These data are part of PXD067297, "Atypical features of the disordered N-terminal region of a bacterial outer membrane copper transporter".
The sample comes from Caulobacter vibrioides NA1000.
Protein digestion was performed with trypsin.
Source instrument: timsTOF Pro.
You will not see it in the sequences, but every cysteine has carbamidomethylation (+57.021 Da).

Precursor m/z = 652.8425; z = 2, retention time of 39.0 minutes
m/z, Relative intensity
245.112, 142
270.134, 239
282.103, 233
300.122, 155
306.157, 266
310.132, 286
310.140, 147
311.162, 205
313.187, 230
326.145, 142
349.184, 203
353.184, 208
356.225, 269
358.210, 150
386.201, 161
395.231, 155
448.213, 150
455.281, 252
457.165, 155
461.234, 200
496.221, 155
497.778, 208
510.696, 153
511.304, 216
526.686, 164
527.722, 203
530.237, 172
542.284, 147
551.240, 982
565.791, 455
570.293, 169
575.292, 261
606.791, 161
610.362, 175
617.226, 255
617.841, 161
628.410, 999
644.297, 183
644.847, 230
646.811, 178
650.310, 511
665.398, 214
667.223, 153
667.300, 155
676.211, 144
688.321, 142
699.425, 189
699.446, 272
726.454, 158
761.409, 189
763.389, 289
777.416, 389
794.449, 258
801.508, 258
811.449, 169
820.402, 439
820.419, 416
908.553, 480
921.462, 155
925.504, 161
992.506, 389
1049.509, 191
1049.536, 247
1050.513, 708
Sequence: GVVGATGLVGGMMR
Confidence in the match: 0.99
PTMs: none; Chemical formula: C54H97N17O16S2; Explained intensity: 26%; Bond coverage: 8 of 13; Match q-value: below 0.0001; Organism: Caulobacter vibrioides; Measured neutral mass: 1303.670 Da; Termini: one end was not made by the enzyme
Assignments: 306.16 y2, 313.19 b4, 461.23 y9(2+), 542.28 b7, 551.24 y5, 565.79 y12-H2O(2+), 650.31 y6, 763.39 y7, 820.42 y8, 921.46 y9, 992.51 y10, 1049.54 y11